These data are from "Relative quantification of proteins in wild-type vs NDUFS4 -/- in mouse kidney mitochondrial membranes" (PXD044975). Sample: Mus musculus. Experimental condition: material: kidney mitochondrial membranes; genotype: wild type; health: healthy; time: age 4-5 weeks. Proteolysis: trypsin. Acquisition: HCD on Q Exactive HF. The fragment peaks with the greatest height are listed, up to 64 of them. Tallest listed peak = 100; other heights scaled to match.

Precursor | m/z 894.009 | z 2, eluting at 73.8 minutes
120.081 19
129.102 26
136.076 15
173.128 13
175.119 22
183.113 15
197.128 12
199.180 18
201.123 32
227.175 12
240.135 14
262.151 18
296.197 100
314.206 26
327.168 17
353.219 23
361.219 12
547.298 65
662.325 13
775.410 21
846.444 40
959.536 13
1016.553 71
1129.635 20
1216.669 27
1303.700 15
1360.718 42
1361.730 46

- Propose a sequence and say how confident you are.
  1) LSLLGSSLGLALDWVSR (prob. 99%)

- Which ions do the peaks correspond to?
  173.128 [a2], 175.119 [y1], 183.113 [b2-18], 199.180 [internal LL-28], 201.123 [b2], 227.175 [internal LL], 262.151 [y2], 296.197 [b3-18], 314.206 [b3], 361.219 [y3], 547.298 [y4], 662.325 [y5], 775.410 [y6], 846.444 [y7], 959.536 [y8], 1016.553 [y9], 1129.635 [y10], 1216.669 [y11], 1303.700 [y12], 1360.718 [y13], 1361.730 [y13 isotope]

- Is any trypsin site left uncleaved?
  No.

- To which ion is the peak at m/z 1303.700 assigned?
  m/z 1303.700 corresponds to y12, i.e. the last 12 residues (SSLGLALDWVSR), charge 1+.

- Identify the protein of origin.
  Low-density lipoprotein receptor-related protein 2 (Lrp2, A2ARV4), residues 1818 to 1834.

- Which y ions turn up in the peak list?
  y1, y2, y3, y4, y5, y6, y7, y8, y9, y10, y11, y12 and y13.